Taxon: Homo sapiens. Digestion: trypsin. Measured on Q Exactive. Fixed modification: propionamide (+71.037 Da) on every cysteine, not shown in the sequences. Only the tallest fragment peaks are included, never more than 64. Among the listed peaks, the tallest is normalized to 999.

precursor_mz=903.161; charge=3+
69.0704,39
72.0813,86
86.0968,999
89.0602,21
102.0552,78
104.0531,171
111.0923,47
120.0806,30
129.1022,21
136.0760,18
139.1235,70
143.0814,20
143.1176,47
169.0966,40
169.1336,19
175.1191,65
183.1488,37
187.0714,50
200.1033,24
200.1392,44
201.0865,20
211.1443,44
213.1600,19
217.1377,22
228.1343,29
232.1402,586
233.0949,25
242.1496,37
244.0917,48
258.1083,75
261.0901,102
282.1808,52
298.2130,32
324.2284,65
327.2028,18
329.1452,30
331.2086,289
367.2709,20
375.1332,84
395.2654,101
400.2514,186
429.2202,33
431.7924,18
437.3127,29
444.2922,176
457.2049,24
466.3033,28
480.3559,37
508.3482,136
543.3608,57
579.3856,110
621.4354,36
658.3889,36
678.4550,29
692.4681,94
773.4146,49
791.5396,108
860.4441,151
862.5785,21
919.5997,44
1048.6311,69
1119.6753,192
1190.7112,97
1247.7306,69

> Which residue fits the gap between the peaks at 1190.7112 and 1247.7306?
Subtraction gives 57.0194, which matches the residue mass of glycine (G) (57.0215).

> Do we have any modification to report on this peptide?
No, none.

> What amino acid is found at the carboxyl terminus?
Arginine [R].

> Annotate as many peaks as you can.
{"175.1191": "y1", "232.1402": "y2", "331.2086": "y3", "444.2922": "y4", "543.3608": "y5", "658.3889": "y6", "773.4146": "y7", "860.4441": "y8", "169.0966": "b2", "282.1808": "b3", "395.2654": "b4", "508.3482": "b5", "579.3856": "b6", "692.4681": "b7", "791.5396": "b8", "862.5785": "b9", "919.5997": "b10", "1048.6311": "b11", "1119.6753": "b12", "1190.7112": "b13", "1247.7306": "b14", "367.2709": "a4", "480.3559": "a5", "143.0814": "int(AA)", "183.1488": "int(PI-CO)", "187.0714": "int(GE)", "200.1033": "int(AAG)", "200.1392": "int(NI-CO)", "201.0865": "int(EA)", "211.1443": "int(PI)", "213.1600": "int(LV)", "228.1343": "int(NI)", "233.0949": "int(ME-CO)", "242.1496": "int(AGI)", "244.0917": "int(EN)", "258.1083": "int(AGE)", "261.0901": "int(ME)", "298.2130": "int(LLA)", "324.2284": "int(PIL)", "329.1452": "int(AGEA)", "375.1332": "int(MEN)", "437.3127": "int(PILL)", "621.4354": "int(PILLAL)", "72.0813": "imm. V", "86.0968": "imm. L/I", "102.0552": "imm. E", "104.0531": "imm. M"}

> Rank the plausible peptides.
1. APILLALVAGEAAGIMENISDDVIVGR: confident, 99%

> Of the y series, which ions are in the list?
y1, y2, y3, y4, y5, y6, y7 and y8.

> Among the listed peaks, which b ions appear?
b2, b3, b4, b5, b6, b7, b8, b9, b10, b11, b12, b13 and b14.